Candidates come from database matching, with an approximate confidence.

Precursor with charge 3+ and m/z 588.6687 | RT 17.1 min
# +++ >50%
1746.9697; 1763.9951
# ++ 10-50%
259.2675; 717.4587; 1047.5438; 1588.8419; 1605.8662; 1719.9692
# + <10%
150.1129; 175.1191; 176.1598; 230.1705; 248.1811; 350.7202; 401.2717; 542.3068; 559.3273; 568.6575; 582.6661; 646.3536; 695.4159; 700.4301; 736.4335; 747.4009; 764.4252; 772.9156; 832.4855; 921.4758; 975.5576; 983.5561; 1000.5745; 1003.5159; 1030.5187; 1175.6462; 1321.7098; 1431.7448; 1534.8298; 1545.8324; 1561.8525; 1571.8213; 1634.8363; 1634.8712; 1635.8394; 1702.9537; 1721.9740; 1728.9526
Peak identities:
y1 +R	175.1191
y4 +ANK[+229.1629]	717.4587
y5 +D	832.4855
y7 +PA	1000.5745
y10 +GYT	1321.7098
b5	764.4252
b8 +PAD	1047.5438
y4-NH3	700.4301
y4-NH3(2+)	350.7202
y7-NH3	983.5561
y8-H2O(2+)	542.3068
b4-NH3	646.3536
b5-NH3	747.4009
b8-NH3	1030.5187
a5	736.4335
parent-H2O(3+)	582.6661
parent	1763.9951
whole tag	230.1705
Possible identities:
  [+229.1629]-GRGYTPADANK[+229.1629]R (confidence 0.90)
Theoretical neutral mass: 1762.9844 Da; Cleavages seen: 5 of 11; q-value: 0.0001; Species: Bacillus subtilis; Neutral mass: 1762.984 Da; Stretches of unproven order: G1-R2, G3-T5, P6-A7, A9-K11

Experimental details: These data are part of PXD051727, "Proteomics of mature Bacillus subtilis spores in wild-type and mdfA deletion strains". The material is from Bacillus subtilis PY79. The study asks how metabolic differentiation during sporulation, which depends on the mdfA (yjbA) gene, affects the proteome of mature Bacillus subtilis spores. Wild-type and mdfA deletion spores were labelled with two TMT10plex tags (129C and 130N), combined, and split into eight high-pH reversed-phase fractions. Conditions of this sample: strain: PY79; material: mature spores; extract: high pH reversed-phase peptide fraction; fraction: 5. Digest: trypsin. The instrument in this experiment was Orbitrap Fusion.